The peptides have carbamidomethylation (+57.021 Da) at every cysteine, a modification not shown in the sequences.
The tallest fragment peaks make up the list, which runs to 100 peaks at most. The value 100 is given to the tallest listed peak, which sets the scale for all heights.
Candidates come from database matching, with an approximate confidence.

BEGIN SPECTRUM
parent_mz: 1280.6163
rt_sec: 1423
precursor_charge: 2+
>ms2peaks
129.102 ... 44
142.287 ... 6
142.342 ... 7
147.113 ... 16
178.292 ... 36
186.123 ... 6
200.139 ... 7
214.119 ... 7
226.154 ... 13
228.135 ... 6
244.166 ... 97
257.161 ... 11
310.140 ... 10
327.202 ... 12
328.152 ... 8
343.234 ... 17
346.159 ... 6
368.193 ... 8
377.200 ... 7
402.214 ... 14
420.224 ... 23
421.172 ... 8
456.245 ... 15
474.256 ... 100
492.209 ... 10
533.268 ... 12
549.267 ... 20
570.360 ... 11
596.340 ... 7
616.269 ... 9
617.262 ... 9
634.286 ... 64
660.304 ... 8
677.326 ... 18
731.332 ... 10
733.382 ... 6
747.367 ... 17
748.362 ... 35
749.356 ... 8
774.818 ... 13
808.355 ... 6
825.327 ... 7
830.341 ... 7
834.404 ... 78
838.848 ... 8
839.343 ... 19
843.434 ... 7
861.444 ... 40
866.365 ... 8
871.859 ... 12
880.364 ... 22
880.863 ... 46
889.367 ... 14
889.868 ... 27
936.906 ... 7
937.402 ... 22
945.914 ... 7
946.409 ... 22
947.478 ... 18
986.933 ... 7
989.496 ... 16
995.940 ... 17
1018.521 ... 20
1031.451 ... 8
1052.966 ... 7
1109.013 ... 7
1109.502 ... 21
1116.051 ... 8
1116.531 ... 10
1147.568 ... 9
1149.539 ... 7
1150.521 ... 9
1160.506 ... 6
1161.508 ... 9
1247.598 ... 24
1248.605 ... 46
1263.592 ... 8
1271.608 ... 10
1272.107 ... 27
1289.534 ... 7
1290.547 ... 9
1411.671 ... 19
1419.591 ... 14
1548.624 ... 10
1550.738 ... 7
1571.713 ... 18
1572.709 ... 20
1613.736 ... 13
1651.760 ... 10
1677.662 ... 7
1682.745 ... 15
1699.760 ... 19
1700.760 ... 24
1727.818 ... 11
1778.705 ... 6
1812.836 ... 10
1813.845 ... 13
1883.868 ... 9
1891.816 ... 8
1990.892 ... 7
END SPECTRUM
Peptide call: AGKYEQAIQCYTEAISLCPTEK (fairly high)
Mods: only the fixed ones
Chemical formula: C110H174N28O38S2
Error: +7.6 ppm
Share of listed intensity explained: 55%
Cleavages seen: 18 of 21
Neutral mass: 2559.218 Da
Order taken from the database: A1-K3, T20-E21
Assigned peaks: 474.26 (y4), 834.40 (y7), 634.29 (y5), 1248.61 (y11), 129.10 (y1-H2O), 861.44 (b8), 748.36 (b7), 1272.11 (parent-NH3^2), 1700.76 (y14 M+1), 420.22 (b4), 1018.52 (y9), 549.27 (b5), 1572.71 (y13 M+1), 1699.76 (y14), 1411.67 (y12), 1571.71 (y13), 677.33 (b6), 947.48 (y8), 747.37 (y6), 147.11 (y1), 989.50 (b9), 456.25 (y4-H2O), 1682.75 (y14-NH3), 402.21 (b4-H2O), 1813.85 (b16), 1613.74 (b14), 257.16 (b3), 310.14 (PTE-H2O internal), 1271.61 (parent-H2O^2), 492.21 (YEQA internal), 1812.84 (y15), 731.33 (b7-NH3), 1147.57 (y10), 1883.87 (y16), 617.26 (y5-NH3), 616.27 (y5-H2O), 421.17 (YEQ internal), 328.15 (PTE internal), 660.30 (b6-NH3), 843.43 (b8-H2O), 1149.54 (b10), 377.20 (y3), 186.12 (GK internal)

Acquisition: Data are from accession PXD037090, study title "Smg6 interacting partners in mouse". The sample comes from Mus musculus. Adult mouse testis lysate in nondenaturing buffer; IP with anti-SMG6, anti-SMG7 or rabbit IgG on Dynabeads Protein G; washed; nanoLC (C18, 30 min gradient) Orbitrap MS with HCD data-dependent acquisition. Experimental condition: material: chromatoid body from testis; genotype: control (Smg6 floxed, Ngn3-Cre negative); extract: DDX4 immunoprecipitation (chromatoid body isolation). The sample was digested using trypsin. Fragmentation: HCD; instrument: LTQ Orbitrap Elite.